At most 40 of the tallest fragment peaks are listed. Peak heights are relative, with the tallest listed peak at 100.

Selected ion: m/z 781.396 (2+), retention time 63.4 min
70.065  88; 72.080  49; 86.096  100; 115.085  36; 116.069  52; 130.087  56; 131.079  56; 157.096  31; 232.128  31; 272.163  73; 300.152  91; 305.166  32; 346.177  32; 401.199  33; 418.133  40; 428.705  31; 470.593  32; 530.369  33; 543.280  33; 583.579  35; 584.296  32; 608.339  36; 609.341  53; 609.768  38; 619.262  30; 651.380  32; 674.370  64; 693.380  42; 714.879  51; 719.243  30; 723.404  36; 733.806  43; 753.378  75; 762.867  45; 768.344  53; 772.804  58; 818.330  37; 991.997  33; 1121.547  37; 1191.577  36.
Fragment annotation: no assignments
Best hit: unassigned
Neutral mass: 1560.777 Da

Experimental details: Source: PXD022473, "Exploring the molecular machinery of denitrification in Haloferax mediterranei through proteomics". Sampled organism(s): Haloferax mediterranei ATCC 33500. Experimental condition: strain: R-4 (ATCC 33500); material: membrane fraction (detergent micelles); genotype: wild type; treatment: anaerobic with 50 mM nitrate (denitrifying); time: 6 days anaerobic incubation; medium: 20% salt water with 0.5% yeast extract; extract: Triton X-100 solubilised membrane proteins; method: reversed-phase peptide LC, positive ESI QTOF, Auto MS/MS. Proteins were digested with trypsin. These are CID spectra.